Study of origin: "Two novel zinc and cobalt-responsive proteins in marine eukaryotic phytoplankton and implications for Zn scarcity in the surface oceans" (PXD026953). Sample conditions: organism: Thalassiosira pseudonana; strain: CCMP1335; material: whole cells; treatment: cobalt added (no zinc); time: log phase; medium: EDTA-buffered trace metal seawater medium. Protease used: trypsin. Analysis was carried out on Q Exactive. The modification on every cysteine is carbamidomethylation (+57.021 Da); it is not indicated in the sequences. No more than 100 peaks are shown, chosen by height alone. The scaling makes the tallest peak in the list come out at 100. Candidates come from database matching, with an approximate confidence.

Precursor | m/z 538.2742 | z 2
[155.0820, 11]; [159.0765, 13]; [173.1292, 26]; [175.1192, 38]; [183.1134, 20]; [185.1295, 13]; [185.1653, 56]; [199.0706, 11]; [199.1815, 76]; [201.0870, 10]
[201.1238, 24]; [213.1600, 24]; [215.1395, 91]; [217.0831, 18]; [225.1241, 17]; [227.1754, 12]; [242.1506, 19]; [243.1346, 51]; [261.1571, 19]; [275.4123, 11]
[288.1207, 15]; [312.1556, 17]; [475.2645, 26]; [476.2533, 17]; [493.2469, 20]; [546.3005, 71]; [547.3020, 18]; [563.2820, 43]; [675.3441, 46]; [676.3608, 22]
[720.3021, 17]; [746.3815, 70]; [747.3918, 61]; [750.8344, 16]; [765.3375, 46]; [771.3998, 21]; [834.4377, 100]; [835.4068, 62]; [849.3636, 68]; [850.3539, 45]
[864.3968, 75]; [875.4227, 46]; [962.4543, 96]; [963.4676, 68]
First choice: LSEAEASVNR - 0.99
Formula: C43H74N14O18 | Error: +3.1 ppm | Protein match: Uncharacterized protein (THAPSDRAFT_21042, B8BS76) | Location: 362-371 | Neutral mass: 1074.534 Da
Matched peaks: 173.13 -> a(2) | 175.12 -> y(1) | 183.11 -> b(2)-H2O | 201.12 -> b(2) | 288.12 -> int SEA | 312.16 -> b(3)-H2O | 475.26 -> y(4) | 546.30 -> y(5) | 547.30 -> y(5) isotope | 675.34 -> y(6) | 746.38 -> y(7) | 747.39 -> y(7) isotope | 875.42 -> y(8) | 962.45 -> y(9)